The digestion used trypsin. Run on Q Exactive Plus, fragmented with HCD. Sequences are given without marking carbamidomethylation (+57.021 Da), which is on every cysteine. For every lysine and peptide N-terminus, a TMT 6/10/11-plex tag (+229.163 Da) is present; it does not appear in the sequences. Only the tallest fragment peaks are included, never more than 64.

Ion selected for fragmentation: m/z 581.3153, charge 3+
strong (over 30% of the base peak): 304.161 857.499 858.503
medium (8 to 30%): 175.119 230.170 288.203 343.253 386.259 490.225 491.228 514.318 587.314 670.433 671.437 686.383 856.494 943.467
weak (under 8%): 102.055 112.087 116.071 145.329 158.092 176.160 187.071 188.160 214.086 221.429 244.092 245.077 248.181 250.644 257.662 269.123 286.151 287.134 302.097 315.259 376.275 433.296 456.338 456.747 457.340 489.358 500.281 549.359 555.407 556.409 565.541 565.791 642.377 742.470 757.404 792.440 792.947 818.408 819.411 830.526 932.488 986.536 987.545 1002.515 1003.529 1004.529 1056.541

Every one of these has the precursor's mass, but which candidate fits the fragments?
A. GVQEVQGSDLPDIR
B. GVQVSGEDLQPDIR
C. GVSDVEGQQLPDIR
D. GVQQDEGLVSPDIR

Option D. Matched b and y ion counts: 6 for A, 6 for B, 5 for C and 13 for D.

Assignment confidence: very high, 99%
Ion assignments: 175.119 [y1+] | 288.203 [y2+] | 230.170 [cleaved tag] | 856.494 [y8+] | 514.318 [b3+] | 587.314 [y5+] | 686.383 [y6+] | 943.467 [b7+] | 386.259 [b2+] | 757.404 [b5+] | 102.055 [immonium E] | 158.092 [y1-NH3+] | 302.097 [internal DEG] | 642.377 [b4+] | 500.281 [y4+] | 112.087 [immonium R-NH3] | 250.644 [y4++] | 1056.541 [b8+]